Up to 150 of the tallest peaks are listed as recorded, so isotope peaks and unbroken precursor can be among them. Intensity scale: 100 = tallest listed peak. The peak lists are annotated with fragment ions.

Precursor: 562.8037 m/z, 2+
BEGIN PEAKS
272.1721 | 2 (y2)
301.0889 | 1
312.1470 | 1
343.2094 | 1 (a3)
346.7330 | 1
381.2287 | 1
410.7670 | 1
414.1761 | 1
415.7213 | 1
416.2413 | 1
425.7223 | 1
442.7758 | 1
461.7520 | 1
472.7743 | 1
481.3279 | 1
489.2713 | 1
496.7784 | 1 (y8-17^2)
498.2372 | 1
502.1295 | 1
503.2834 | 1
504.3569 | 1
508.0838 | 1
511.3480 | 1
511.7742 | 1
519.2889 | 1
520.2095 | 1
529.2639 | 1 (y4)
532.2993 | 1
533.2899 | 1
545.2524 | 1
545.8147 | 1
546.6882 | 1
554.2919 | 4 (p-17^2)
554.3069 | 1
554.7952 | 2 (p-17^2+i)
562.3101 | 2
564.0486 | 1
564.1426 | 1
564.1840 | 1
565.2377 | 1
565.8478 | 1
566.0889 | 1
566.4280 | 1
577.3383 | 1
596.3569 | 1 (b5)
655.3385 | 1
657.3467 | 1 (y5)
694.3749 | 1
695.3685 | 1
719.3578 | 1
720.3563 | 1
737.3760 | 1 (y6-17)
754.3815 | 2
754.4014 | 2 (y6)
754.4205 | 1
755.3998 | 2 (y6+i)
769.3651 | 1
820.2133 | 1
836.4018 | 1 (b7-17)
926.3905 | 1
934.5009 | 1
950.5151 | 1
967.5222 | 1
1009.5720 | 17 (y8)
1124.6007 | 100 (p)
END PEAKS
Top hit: DVRPKPC(+57.02)PR
Reliability: confident, 99%
Monoisotopic mass: 1123.5920 Da | Precursor mass error: +0.7 ppm | Share of listed intensity explained: 80% | Bonds covered: 5 of 8 | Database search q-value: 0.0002 | Organism: Caulobacter vibrioides | Neutral mass: 1123.593 Da

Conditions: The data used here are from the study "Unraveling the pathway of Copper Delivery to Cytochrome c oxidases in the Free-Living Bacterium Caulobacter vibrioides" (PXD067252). The sample material stems from Caulobacter vibrioides NA1000. Conditions of this sample: strain: NA1000; material: whole cells. Protein cleavage by trypsin. Spectrometer: timsTOF Pro.